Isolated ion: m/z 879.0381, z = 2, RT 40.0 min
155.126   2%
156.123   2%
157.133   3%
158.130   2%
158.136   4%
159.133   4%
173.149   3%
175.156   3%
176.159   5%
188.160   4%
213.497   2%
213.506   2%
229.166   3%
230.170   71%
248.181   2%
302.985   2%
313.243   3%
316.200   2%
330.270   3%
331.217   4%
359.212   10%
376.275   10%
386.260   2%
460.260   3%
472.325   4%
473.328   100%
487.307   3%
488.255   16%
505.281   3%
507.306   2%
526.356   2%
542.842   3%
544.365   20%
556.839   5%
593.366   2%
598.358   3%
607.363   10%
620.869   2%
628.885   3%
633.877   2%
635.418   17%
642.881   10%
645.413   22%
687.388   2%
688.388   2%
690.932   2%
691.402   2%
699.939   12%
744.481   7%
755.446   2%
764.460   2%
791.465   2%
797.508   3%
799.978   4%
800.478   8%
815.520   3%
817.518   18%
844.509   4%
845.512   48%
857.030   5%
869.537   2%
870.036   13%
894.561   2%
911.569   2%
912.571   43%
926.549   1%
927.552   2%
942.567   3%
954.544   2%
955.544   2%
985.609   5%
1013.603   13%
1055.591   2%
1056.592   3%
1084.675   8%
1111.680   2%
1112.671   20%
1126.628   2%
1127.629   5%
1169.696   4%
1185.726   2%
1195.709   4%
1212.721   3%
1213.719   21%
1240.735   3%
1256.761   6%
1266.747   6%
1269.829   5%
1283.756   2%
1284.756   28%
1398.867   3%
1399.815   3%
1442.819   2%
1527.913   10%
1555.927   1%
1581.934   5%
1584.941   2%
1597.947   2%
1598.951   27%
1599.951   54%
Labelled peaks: {"y2": 473.328, "cleaved tag": 230.170, "b3": 845.512, "y7": 912.571, "b8": 1284.756, "y4": 645.413, "b7": 1213.719, "b6": 1112.671, "y3": 544.365, "a3": 817.518, "y8(2+)": 635.418, "b2": 488.255, "precursor-H2O(2+)": 870.036, "b5": 1013.603, "y9(2+)": 699.939, "y1": 376.275, "b1": 359.212, "b8(2+)": 642.881, "b7(2+)": 607.363, "a6": 1084.675, "y5": 744.481, "a8": 1256.761, "b8-H2O": 1266.747, "a5": 985.609, "b6(2+)": 556.839, "y8": 1269.829, "b7-H2O": 1195.709, "a1": 331.217, "internal EK(tmt)": 487.307, "a2": 460.260, "y6": 815.520, "y9": 1398.867, "b4": 942.567, "y6-H2O": 797.508, "b7-H2O(2+)": 598.358, "b5(2+)": 507.306, "a7": 1185.726, "b8-H2O(2+)": 633.877, "y3-H2O": 526.356, "y7-H2O": 894.561, "y9-H2O(2+)": 690.932, "b9(2+)": 691.402}
Plausible peptides:
1. (tmt)-EEK(tmt)PAVTAPK(tmt), 99%
Modifications: a TMT 6/10/11-plex tag on the N-terminus, a TMT 6/10/11-plex tag on K3 and a TMT 6/10/11-plex tag on K10
Molecular formula: C71[13C]12H140N15[15N]3O22
Monoisotopic mass: 1756.0703 Da
Error: -4.9 ppm
Matched intensity: 71%
Bonds covered: 9 of 9
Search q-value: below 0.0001
Protein match: Alpha-crystallin B chain (CRYAB, F6SYI2)
Protein's organism: Equus caballus

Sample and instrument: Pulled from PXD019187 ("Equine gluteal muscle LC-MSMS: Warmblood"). The sample was obtained from Equus caballus. Recorded for this sample: strain: Warmblood; material: gluteus medius muscle; mixed groups: myofibrillar myopathy and control horses in one TMT10 set; extract: RIPA buffer protein extract, tryptic peptides. Peptides were produced with trypsin as the protease. Mass spectrometer: Q Exactive HF.